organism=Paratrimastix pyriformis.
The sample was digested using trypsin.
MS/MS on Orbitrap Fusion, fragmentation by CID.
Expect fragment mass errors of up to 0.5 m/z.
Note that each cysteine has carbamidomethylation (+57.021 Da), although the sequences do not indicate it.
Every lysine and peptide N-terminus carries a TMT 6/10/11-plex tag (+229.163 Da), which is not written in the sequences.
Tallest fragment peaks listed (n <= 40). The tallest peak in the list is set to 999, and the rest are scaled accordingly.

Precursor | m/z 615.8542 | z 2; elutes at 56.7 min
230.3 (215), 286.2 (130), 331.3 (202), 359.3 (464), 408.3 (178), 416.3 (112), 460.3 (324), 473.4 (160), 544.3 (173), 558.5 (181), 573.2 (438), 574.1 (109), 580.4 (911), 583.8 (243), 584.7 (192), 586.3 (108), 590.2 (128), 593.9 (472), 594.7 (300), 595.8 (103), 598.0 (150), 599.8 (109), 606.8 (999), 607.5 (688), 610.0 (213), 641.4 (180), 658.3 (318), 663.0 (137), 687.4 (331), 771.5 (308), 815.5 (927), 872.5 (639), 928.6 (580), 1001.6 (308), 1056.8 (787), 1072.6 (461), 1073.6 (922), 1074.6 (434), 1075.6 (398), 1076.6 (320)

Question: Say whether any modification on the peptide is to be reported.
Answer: No reportable modification.

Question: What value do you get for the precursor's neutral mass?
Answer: 1229.694 Da, i.e. (m/z − 1.00728) × 2.

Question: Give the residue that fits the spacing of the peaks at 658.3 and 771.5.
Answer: That is a gap of 113.2, so it matches leucine or isoleucine (L/I) (residue mass 113.1).

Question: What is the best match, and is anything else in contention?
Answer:
1. ETINQLQR	99%

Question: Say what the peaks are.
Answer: y2-NH3 = 286.2, a1 = 331.3, b1 = 359.3, y3 = 416.3, b2 = 460.3, y4 = 544.3, b3 = 573.2, b3 M+1 = 574.1, p-H2O²⁺ = 606.8, y5-NH3 = 641.4, y5 = 658.3, b4 = 687.4, y6 = 771.5, b5 = 815.5, y7 = 872.5, b6 = 928.6, b7 = 1056.8

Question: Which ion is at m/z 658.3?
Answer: m/z 658.3 corresponds to y5, i.e. the last 5 residues (NQLQR), charge 1+.

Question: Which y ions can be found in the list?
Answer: y3, y4, y5, y6 and y7.

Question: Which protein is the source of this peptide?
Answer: Vacuolar protein 8 (PAPYR_2405, A0ABQ8UQA5), residues 531 to 538.

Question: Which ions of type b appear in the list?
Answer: b1, b2, b3, b4, b5, b6 and b7.